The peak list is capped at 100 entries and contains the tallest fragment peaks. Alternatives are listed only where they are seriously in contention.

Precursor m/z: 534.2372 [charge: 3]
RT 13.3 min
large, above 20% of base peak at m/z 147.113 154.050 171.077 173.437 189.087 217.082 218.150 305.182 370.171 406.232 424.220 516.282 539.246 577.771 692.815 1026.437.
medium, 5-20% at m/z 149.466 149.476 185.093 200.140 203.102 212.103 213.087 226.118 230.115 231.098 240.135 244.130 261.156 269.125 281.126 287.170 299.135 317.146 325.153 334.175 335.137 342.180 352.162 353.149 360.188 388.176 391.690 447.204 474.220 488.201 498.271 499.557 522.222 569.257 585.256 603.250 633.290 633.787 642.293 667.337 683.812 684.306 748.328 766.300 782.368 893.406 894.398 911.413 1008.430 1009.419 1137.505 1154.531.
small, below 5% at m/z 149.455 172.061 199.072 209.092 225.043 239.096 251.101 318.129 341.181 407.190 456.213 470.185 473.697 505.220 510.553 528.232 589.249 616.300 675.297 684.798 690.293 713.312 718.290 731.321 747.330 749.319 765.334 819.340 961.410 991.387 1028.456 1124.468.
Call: SETEKDEDKDYNK, 99%
Formula: C65H101N17O30 | Calculated monoisotopic mass: 1599.6900 Da | Share of listed intensity explained: 53% | Bonds covered: 11 of 12 | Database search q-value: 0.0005 | Protein: Lipoprotein (CD630_12320, Q18B93) | Location: 157-169 | Order taken from the database: S1-E2
Marked peaks:
m/z 147.113: y1+
m/z 261.156: y2+
m/z 424.220: y3+
m/z 539.246: y4+
m/z 667.337: y5+
m/z 334.175: y5++
m/z 782.368: y6+
m/z 391.690: y6++
m/z 911.413: y7+
m/z 456.213: y7++
m/z 1026.437: y8+
m/z 1154.531: y9+
m/z 577.771: y9++
m/z 642.293: y10++
m/z 692.815: y11++
m/z 217.082: b2+
m/z 318.129: b3+
m/z 690.293: b6+
m/z 819.340: b7+
m/z 589.249: b10++
m/z 244.130: y2-NH3+
m/z 407.190: y3-NH3+
m/z 522.222: y4-NH3+
m/z 765.334: y6-NH3+
m/z 893.406: y7-H2O+
m/z 447.204: y7-H2O++
m/z 1008.430: y8-H2O+
m/z 1009.419: y8-NH3+
m/z 1137.505: y9-NH3+
m/z 569.257: y9-NH3++
m/z 633.290: y10-H2O++
m/z 683.812: y11-H2O++
m/z 684.306: y11-NH3++
m/z 748.328: y12-H2O++
m/z 199.072: b2-H2O+
m/z 189.087: a2+
m/z 528.232: precursor-H2O+++
m/z 203.102: int(ET-CO)
m/z 213.087: int(ET-H2O)
m/z 231.098: int(ET)
m/z 474.220: int(TEKD)
m/z 488.201: int(KDED)
m/z 633.787: y10-H2O++ iso1

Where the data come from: In terms of species, the sample is from Clostridioides difficile 630. Recorded for this sample: strain: 630; material: cell lysate; extract: RNA-bait pull-down eluate (streptavidin beads). The proteins underwent trypsin digestion. The peptide ions were fragmented by HCD; the mass spectrometer was Orbitrap Fusion.